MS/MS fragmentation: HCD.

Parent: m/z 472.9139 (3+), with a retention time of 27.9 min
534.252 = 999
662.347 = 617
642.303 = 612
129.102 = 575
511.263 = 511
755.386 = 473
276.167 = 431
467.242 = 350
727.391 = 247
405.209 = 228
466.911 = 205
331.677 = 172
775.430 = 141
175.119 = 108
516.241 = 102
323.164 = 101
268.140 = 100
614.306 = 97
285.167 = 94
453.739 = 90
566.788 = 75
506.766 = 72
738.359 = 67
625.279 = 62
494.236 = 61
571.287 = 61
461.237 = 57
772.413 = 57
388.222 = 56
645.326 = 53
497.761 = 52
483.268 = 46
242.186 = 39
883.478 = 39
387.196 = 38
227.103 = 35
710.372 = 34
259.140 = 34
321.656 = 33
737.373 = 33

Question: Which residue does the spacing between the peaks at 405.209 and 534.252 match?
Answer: Gap: 129.043 | Match: glutamate (E) | Residue mass: 129.043

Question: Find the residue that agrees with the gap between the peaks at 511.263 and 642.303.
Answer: Gap 131.040: methionine (M), residue mass 131.040.

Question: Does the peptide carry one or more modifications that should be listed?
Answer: No, there is none to report.

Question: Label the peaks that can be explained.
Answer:
- y1 +R, 175.119
- y2 +T, 276.167
- y3 +E, 405.209
- y4 +E, 534.252
- y5 +K, 662.347
- y5++, 331.677
- y6 +L, 775.430
- y6++, 388.222
- y7++ +M, 453.739
- y9++ +PE, 566.788
- b2 +QR, 285.167
- b4 +PE, 511.263
- b5 +M, 642.303
- b5++, 321.656
- b6 +L, 755.386
- b7 +K, 883.478
- b8++ +E, 506.766
- b9++ +E, 571.287
- y2-NH3, 259.140
- y3-H2O, 387.196
- y4-H2O, 516.241
- y5-NH3, 645.326
- y5-NH3++, 323.164
- b2-NH3, 268.140
- b4-NH3, 494.236
- b5-NH3, 625.279
- b6-H2O, 737.373
- b6-NH3, 738.359
- b8-H2O++, 497.761
- a4, 483.268
- a5, 614.306
- a6, 727.391
- parent-H2O+++, 466.911
- parent-NH3+++, 467.242
- internal-PE, 227.103
- internal-LK, 242.186

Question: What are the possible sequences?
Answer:
- QRPEMLKEETR (confidence 0.99)